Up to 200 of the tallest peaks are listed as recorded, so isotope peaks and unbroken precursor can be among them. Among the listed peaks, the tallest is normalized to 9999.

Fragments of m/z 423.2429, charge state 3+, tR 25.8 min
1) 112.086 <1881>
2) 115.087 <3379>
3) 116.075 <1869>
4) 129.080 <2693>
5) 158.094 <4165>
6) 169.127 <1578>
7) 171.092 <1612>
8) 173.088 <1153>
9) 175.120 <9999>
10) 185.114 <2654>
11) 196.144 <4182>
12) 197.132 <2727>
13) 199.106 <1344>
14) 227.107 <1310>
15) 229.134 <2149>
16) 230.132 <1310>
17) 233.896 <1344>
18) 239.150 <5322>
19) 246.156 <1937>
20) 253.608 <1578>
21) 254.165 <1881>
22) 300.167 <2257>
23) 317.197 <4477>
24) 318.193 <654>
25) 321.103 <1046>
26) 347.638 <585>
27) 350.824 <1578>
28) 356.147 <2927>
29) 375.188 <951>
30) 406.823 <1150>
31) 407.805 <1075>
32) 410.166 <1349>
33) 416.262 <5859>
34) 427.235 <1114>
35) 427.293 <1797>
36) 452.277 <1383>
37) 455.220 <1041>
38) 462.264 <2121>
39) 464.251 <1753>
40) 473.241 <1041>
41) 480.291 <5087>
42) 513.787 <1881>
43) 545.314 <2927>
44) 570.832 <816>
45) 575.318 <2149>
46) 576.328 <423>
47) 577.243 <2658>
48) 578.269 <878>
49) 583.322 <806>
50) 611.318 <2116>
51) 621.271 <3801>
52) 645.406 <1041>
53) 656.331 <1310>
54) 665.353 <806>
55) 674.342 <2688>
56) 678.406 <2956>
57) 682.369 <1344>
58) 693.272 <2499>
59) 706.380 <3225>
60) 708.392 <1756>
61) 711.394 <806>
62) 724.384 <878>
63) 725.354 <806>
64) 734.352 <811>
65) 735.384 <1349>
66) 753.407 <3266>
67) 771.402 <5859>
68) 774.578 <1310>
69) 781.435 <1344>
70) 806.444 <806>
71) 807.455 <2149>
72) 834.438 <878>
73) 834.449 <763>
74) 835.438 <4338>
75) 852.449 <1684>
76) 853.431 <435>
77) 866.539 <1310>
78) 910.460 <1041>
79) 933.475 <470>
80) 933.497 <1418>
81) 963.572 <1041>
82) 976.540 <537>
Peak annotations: 175.12 (y1 +R), 246.16 (y2 +A), 317.20 (y3 +A), 416.26 (y4 +V), 545.31 (y5 +E), 674.34 (y6 +E), 771.40 (y7 +P), 464.25 (y8++ +R), 513.79 (y9++ +V), 852.45 (b7), 158.09 (y1-NH3), 229.13 (y2-NH3), 300.17 (y3-NH3), 656.33 (y6-H2O), 910.46 (y8-NH3), 480.29 (b4-NH3), 706.38 (b6-NH3), 834.45 (b7-H2O), 835.44 (b7-NH3), 933.50 (b8-H2O), 356.15 (internal-PEE), 112.09 (imm(R-NH3))
Shortlist:
1. QLVRPEEVAAR - 0.99
Modified residues: none; Elemental formula: C54H94N18O17; Monoisotopic mass: 1266.7044 Da; Mass error: +1.9 ppm; Precursor neutral mass: 1266.707 Da; Order not shown by the fragments: Q1-L2

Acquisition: Sample from Corynebacterium glutamicum ATCC 13032. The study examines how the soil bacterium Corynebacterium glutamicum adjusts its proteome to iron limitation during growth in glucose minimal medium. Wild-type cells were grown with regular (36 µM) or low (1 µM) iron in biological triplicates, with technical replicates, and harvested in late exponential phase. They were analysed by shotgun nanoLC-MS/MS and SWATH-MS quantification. Recorded for this sample: strain: ATCC 13032; genotype: wild type; material: cells; medium: glucose minimal medium; time: late exponential phase; treatment: regular iron; dose: 36 µM iron. The digesting enzyme was trypsin. These spectra were measured on TripleTOF 6600.